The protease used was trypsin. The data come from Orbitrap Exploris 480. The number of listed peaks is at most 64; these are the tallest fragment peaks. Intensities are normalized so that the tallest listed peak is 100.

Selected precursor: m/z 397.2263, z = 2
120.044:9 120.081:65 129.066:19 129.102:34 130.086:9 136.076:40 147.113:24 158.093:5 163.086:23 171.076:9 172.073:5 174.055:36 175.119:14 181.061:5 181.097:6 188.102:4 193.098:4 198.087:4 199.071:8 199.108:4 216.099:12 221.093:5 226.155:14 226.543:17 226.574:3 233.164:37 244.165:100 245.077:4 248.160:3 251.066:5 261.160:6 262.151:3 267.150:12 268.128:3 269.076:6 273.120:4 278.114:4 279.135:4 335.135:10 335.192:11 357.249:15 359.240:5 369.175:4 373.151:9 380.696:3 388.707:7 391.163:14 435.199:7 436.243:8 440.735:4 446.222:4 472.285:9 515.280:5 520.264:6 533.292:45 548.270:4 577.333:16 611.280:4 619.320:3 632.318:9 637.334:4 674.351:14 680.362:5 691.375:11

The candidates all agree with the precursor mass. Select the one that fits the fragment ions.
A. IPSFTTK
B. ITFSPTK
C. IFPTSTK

(C)
Per candidate, the matched b and y ions number 3 for A, 3 for B and 8 for C.

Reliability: 0.99
Matched peaks:
- 120.081: Imm-F
- 129.102: y1-H2O
- 130.086: y1-NH3
- 147.113: y1
- 233.164: a2
- 248.160: y2
- 261.160: b2
- 267.150: y5^2
- 335.192: y3
- 436.243: y4
- 515.280: y5-H2O
- 533.292: y5
- 680.362: y6